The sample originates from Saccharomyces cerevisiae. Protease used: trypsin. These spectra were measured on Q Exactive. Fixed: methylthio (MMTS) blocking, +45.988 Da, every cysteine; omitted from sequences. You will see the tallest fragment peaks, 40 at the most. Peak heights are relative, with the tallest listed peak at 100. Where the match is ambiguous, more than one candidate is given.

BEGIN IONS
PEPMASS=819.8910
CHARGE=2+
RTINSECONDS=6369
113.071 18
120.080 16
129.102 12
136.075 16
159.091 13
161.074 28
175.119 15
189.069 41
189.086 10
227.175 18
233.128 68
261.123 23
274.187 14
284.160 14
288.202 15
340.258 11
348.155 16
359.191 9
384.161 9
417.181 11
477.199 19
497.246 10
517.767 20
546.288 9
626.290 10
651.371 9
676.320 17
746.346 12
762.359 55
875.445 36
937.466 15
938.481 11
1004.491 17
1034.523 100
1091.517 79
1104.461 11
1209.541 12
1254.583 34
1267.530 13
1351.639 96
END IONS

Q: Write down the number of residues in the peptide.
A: 14 residues in total.

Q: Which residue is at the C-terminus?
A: Residue: arginine (R).

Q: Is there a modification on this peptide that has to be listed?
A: The answer is no.

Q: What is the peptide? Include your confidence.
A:
  GMVPYSEISEEEIR 0.99

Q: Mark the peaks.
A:
| m/z | ion |
|---|---|
| 175.119 | y1 |
| 288.202 | y2 |
| 546.288 | y4 |
| 762.359 | y6 |
| 875.445 | y7 |
| 1004.491 | y8 |
| 1091.517 | y9 |
| 1254.583 | y10 |
| 1351.639 | y11 |
| 676.320 | y11^2+ |
| 189.069 | b2 |
| 161.074 | a2 |
| 233.128 | int(PY-CO) |
| 261.123 | int(PY) |
| 348.155 | int(PYS) |
| 477.199 | int(PYSE) |
| 136.075 | immonium Y |

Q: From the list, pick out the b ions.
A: b2.

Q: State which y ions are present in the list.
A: y1, y2, y4, y6, y7, y8, y9, y10 and y11.